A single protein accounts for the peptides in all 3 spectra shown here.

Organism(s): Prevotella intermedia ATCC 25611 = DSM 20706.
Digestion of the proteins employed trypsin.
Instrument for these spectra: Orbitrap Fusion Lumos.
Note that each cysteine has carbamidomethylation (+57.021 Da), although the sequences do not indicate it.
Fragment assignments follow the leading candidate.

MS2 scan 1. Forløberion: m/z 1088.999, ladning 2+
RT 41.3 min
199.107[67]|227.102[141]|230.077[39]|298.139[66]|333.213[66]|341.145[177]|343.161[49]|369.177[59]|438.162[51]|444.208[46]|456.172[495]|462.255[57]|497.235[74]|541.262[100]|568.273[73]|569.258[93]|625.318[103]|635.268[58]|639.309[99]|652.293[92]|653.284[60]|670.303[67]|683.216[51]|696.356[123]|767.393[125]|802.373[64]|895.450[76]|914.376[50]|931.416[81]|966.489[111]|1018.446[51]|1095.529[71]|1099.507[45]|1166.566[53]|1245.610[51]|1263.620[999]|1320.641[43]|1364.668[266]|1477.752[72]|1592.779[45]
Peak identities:
333.213	y(3) +SVK
462.255	y(4) +E
625.318	y(5) +Y
696.356	y(6) +A
767.393	y(7) +A
895.450	y(8) +Q
966.489	y(9) +A
1095.529	y(10) +E
1166.566	y(11) +A
1263.620	y(12) +P
1364.668	y(13) +T
1477.752	y(14) +L
1592.779	y(15) +D
914.376	b(8)
1245.610	y(12)-H2O
683.216	b(6)-NH3
199.107	internal TP
227.102	internal EP
230.077	internal ND
298.139	internal PAE
341.145	internal PEN
343.161	internal NDL
369.177	internal PAEA
444.208	internal NDLT
456.172	internal PEND
497.235	internal PAEAQ
568.273	internal PAEAQA
569.258	internal PENDL
670.303	internal PENDLT
ID: DEPENDLTPAEAQAAYESVK (0.99)

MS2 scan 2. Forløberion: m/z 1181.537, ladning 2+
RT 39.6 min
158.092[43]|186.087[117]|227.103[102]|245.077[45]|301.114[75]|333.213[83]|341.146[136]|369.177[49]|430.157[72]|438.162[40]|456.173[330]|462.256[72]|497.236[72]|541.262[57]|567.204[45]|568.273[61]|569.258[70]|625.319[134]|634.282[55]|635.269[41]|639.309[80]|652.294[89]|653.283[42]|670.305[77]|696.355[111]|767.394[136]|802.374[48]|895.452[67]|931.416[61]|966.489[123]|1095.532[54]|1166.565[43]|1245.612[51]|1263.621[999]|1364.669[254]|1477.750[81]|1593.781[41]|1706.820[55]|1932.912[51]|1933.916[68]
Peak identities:
333.213	y(3) +SVK
462.256	y(4) +E
625.319	y(5) +Y
696.355	y(6) +A
767.394	y(7) +A
895.452	y(8) +Q
966.489	y(9) +A
1095.532	y(10) +E
1166.565	y(11) +A
1263.621	y(12) +P
1364.669	y(13) +T
1477.750	y(14) +L
1706.820	y(16) +ND
1932.912	y(18) +PE
186.087	b(2) +NA
301.114	b(3) +D
430.157	b(4) +E
1245.612	y(12)-H2O
158.092	a(2)
227.103	internal EP
245.077	internal DE
341.146	internal PEN
369.177	internal PAEA
456.173	internal PEND
497.236	internal PAEAQ
568.273	internal PAEAQA
569.258	internal PENDL
670.305	internal PENDLT
1933.916	y(18) 13C
ID: NADEPENDLTPAEAQAAYESVK (0.99)

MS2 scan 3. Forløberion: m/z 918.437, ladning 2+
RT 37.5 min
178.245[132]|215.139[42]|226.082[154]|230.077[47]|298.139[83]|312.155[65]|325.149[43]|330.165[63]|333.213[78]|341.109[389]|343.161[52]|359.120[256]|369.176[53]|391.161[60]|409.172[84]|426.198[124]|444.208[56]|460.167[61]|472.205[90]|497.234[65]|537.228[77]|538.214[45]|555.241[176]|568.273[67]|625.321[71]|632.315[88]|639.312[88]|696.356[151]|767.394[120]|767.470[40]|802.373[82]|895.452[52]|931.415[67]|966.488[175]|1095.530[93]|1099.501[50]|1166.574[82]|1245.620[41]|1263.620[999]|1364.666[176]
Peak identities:
333.213	y(3) +SVK
625.321	y(5) +YE
696.356	y(6) +A
767.394	y(7) +A
895.452	y(8) +Q
966.488	y(9) +A
1095.530	y(10) +E
1166.574	y(11) +A
1263.620	y(12) +P
632.315	y(12)^2
1364.666	y(13) +T
359.120	b(3) +END
472.205	b(4) +L
1245.620	y(12)-H2O
226.082	b(2)-H2O
341.109	b(3)-H2O
555.241	b(5)-H2O
444.208	a(4)
215.139	internal LT
230.077	internal ND
298.139	internal PAE
312.155	internal DLT-H2O
330.165	internal DLT
343.161	internal NDL
369.176	internal PAEA
497.234	internal PAEAQ
568.273	internal PAEAQA
ID: ENDLTPAEAQAAYESVK (0.99)

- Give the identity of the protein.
  DUF4840 domain-containing protein (CLI71_02015, A0A2A6EIA7).

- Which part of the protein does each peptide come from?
  NADEPENDLTPAEAQAAYESVK (25-46), DEPENDLTPAEAQAAYESVK (27-46), ENDLTPAEAQAAYESVK (30-46).

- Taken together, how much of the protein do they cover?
  The covered part amounts to 22 of 200 residues (11%).